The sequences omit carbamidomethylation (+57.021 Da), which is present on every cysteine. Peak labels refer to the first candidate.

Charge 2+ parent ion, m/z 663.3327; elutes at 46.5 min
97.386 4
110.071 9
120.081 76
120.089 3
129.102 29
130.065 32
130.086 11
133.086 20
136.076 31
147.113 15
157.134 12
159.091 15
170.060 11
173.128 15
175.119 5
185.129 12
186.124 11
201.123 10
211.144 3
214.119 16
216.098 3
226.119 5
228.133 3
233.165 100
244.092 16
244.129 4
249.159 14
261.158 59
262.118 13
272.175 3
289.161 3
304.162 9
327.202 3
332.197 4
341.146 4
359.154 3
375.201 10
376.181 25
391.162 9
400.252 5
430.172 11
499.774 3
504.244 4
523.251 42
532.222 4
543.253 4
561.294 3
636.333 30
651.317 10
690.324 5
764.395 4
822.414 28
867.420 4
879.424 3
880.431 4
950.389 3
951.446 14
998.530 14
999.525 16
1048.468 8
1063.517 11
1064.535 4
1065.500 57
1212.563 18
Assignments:
* 120.081 = F immonium
* 129.102 = y1-H2O
* 130.086 = y1-NH3
* 147.113 = y1
* 159.091 = W immonium
* 216.098 = internal NE-CO
* 233.165 = a2
* 244.092 = internal NE
* 244.129 = y2-NH3
* 261.158 = b2
* 262.118 = internal FN
* 359.154 = y3-NH3
* 375.201 = b3
* 376.181 = y3
* 391.162 = internal FNE
* 430.172 = internal NEW
* 504.244 = b4
* 523.251 = y4
* 543.253 = internal NEWL
* 636.333 = y5
* 690.324 = b5
* 822.414 = y6
* 951.446 = y7
* 1048.468 = b8-NH3
* 1065.500 = b8
* 1212.563 = y9
Proposed peptide: IFNEWLFDNK
Reliability: firm, 99%
Modifications: none
Precursor error: +4.3 ppm
Matched intensity: 65%
Neutral mass: 1324.651 Da
Specificity: one end was not made by the enzyme

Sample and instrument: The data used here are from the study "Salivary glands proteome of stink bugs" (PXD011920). The sample: material: salivary glands (mature females); extract: soluble protein, trypsin digest. Protease for the digest: trypsin. Spectrometer: Q Exactive Plus.